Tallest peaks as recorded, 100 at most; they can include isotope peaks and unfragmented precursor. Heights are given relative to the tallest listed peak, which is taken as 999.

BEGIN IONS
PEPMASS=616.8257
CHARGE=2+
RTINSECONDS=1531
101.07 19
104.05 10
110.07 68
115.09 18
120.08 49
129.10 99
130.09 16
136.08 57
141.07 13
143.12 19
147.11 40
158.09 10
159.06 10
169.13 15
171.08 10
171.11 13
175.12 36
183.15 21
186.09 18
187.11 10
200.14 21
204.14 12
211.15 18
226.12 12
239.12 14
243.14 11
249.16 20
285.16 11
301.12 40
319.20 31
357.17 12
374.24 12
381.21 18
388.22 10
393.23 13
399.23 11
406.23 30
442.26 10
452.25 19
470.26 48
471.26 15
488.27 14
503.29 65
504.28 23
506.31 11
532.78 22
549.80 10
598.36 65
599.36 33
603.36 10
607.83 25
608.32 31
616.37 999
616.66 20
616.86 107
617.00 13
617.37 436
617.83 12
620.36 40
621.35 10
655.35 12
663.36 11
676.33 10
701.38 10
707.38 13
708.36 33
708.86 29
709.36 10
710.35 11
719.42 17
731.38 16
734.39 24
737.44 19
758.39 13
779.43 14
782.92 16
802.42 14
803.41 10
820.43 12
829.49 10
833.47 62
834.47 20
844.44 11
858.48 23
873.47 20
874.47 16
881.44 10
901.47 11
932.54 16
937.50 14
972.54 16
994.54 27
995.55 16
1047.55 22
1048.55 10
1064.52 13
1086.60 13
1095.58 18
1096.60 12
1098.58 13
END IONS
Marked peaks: 120.08 = imm F | 158.09 = a(2) | 175.12 = y(1) | 186.09 = b(2) | 301.12 = b(3) | 393.23 = y(3) | 506.31 = y(4) | 607.83 = prec-H2O++ | 608.32 = prec-NH3++ | 620.36 = y(5) | 621.35 = y(5) M+1 | 719.42 = y(6) | 833.47 = y(7) | 834.47 = y(7) M+1 | 932.54 = y(8) | 1047.55 = y(9) | 1048.55 = y(9) M+1
Proposed peptides:
1. ANDVNVNLFAR (almost certain, 99%)
Precursor mass error: +4.8 ppm | Bonds covered: 8 of 10 | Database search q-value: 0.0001 | Protein's organism: Acididesulfobacillus acetoxydans

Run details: The sample under study is from Acididesulfobacillus acetoxydans. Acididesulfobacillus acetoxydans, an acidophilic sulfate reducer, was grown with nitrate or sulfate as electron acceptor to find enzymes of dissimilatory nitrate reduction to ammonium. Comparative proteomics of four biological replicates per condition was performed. Sample details: strain: DSM 29876; material: cells; medium: anoxic basal medium with glycerol and yeast extract; time: mid-exponential phase; treatment: sulfate as electron acceptor (20 mM sulfate). The sample was digested using trypsin. Acquisition details: instrument Orbitrap Exploris 480, fragmentation HCD.